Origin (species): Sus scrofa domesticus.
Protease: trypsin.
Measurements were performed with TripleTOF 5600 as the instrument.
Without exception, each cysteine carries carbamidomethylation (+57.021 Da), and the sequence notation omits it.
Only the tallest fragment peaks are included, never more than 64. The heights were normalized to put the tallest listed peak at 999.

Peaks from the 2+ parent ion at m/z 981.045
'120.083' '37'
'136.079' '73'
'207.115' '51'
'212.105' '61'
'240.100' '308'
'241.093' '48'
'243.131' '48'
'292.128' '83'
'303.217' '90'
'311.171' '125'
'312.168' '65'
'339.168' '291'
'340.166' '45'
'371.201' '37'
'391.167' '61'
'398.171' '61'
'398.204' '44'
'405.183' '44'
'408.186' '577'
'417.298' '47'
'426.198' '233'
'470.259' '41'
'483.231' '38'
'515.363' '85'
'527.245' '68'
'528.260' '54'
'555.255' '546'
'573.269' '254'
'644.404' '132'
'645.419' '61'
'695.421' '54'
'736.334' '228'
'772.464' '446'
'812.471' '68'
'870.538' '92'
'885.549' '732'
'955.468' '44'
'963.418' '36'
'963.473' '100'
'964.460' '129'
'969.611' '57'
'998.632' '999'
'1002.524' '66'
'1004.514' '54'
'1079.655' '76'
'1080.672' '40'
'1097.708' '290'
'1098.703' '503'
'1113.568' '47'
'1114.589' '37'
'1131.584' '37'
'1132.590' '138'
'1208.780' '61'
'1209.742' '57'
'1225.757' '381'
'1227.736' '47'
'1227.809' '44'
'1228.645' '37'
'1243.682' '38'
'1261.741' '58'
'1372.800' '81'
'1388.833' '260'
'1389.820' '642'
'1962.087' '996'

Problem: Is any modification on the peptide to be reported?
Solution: Yes. On the peptide: cyclisation to pyroglutamate on the N-terminus.

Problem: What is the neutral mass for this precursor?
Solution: 1960.075 Da. Working: subtract the proton mass 1.00728 from the m/z, then multiply by 2.

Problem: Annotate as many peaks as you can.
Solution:
- 303.22: y2
- 515.36: y4
- 644.40: y5
- 772.46: y6
- 885.55: y7
- 998.63: y8
- 1097.71: y9
- 1225.76: y10
- 1388.83: y11
- 240.10: b2
- 339.17: b3
- 426.20: b4
- 573.27: b5
- 736.33: b6
- 963.47: b8
- 1080.67: y9-NH3
- 408.19: b4-H2O
- 555.26: b5-H2O
- 212.11: a2
- 311.17: a3
- 398.20: a4
- 292.13: internal YQ
- 398.17: internal SFY
- 470.26: internal LQEV
- 120.08: Imm-F

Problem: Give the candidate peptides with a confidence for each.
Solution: [Gln->pyro-Glu]-QQVSFYQVLLQEVIRK
Estimated probability: 99%
Alternatives: none found